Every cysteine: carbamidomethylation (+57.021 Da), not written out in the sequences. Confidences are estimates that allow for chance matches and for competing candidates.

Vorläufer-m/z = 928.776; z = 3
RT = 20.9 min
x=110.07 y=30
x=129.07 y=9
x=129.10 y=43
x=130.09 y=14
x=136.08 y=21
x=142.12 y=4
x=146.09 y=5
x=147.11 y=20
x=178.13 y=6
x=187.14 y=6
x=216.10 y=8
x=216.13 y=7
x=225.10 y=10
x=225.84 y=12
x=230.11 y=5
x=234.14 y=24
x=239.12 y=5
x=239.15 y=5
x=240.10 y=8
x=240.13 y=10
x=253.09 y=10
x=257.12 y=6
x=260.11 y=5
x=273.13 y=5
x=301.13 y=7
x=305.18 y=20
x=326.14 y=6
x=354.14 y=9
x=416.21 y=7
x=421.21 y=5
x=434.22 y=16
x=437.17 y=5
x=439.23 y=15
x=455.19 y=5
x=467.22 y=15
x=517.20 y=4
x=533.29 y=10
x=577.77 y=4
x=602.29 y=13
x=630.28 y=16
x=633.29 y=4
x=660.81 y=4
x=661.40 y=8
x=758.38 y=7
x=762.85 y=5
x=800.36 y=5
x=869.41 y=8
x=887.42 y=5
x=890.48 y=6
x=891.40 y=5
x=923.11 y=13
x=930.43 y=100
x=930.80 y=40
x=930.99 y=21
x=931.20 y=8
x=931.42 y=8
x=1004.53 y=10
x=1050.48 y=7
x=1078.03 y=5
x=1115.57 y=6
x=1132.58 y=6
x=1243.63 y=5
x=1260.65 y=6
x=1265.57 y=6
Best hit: ITDHYKEYSQMQQQNTQKVEASK
Confidence in the match: high
Competing matches: n/a
Monoisotopic mass: 2783.3185 Da
Matched intensity: 62%
Bond coverage: 16 of 22
Protein match: PHD finger protein 10 (PHF10, Q8WUB8)
Measured neutral mass: 2783.306 Da
Residues whose order the peaks leave open: I1-H4, S9-Q10, M11-Q12, T16-Q17
What each peak is:
y1 147.11
y2 234.14
y3 305.18
y4 434.22
y5 533.29
y6 661.40
y8 890.48
y9 1004.53
y10 1132.58
y11 1260.65
y18 2+ 1078.03
b4 467.22
b5 630.28
b6 758.38
b7 887.42
b8 1050.48
b10 1265.57
b10 2+ 633.29
b12 2+ 762.85
y1-H2O 129.10
y1-NH3 130.09
y2-H2O 216.13
y4-H2O 416.21
y10-NH3 1115.57
y11-NH3 1243.63
b7-H2O 869.41
a2 187.14
a4 439.23
a5 602.29
parent-NH3 3+ 923.11
int SQ 216.10
int DH-CO 225.10
int TQ 230.11
int DH 253.09
int QQ 257.12
int QM 260.11
int HY-CO 273.13
int HY 301.13
int TDH 354.14
int TDHY 517.20
imm(H) 110.07
imm(Y) 136.08

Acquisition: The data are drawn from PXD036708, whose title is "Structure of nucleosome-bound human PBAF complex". Sample source (organism): Homo sapiens. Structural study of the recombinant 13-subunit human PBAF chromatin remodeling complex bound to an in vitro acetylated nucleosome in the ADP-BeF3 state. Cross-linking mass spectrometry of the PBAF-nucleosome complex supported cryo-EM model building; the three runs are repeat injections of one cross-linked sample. The sample: strain: Expi293F; material: purified recombinant PBAF complex bound to acetylated nucleosome; treatment: DSS cross-linking with ADP-BeF3. The sample was digested using trypsin. Acquisition: HCD on Q Exactive.